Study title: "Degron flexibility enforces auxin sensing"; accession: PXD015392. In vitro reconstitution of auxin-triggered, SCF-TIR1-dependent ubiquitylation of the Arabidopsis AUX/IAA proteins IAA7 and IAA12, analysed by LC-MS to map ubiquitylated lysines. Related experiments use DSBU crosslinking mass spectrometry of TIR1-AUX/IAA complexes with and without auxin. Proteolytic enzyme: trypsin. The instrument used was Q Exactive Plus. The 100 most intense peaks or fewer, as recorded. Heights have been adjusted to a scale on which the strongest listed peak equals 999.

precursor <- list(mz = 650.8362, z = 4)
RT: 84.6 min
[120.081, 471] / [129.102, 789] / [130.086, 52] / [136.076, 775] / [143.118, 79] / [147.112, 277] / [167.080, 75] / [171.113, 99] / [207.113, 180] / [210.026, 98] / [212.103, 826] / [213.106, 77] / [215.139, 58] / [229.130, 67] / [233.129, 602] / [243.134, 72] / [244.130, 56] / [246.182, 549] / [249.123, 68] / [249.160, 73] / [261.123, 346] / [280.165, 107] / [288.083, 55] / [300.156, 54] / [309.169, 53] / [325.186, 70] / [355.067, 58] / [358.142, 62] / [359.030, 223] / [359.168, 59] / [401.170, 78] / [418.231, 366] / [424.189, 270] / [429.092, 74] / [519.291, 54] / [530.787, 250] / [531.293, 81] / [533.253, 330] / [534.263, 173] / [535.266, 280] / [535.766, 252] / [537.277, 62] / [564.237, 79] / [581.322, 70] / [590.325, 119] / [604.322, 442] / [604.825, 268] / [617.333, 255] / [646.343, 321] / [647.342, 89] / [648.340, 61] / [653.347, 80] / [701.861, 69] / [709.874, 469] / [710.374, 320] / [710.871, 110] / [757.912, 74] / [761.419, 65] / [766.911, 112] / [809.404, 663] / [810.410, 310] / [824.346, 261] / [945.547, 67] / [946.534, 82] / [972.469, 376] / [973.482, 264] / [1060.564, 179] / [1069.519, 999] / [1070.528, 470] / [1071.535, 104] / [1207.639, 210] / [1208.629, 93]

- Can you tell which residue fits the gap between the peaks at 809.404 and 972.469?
  Gap: 163.065 | Match: tyrosine (Y) | Residue mass: 163.063

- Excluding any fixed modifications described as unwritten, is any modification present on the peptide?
  Yes - deamidation on N1.

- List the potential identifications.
    N(+0.98)KKFELGLEFPNLPYYIDGDVK 98%

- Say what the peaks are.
  120.081 is imm. F, 129.102 is y1-H2O, 130.086 is y1-NH3, 136.076 is imm. Y, 143.118 is int LG-CO, 147.112 is y1, 171.113 is int LG, 212.103 is int PN, 213.106 is int PN 13C, 215.139 is int EL-CO, 233.129 is int PY-CO, 243.134 is int EL, 244.130 is b2, 246.182 is y2, 261.123 is int PY, 288.083 is int DGD, 300.156 is int ELG, 325.186 is int PNL, 359.168 is int FPN, 418.231 is y4, 424.189 is int PYY, 519.291 is b4, 530.787 is b9++, 531.293 is b9++ 13C, 533.253 is y5, 535.266 is y9++, 535.766 is y9++ 13C, 604.322 is b10++, 604.825 is b10++ 13C, 646.343 is y6, 647.342 is y6 13C, 648.340 is y6 13C2, 709.874 is b12++, 710.374 is b12++ 13C, 710.871 is b12++ 13C2, 761.419 is b6, 809.404 is y7, 810.410 is y7 13C, 972.469 is y8, 1060.564 is b9, 1069.519 is y9, 1070.528 is y9 13C, 1071.535 is y9 13C2, 1207.639 is b10

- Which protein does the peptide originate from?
  Glutathione S-transferase class-mu 26 kDa isozyme (P08515, Schistosoma japonicum), residues 43 to 64.

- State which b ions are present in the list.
  b2, b4, b6, b9, b10 and b12.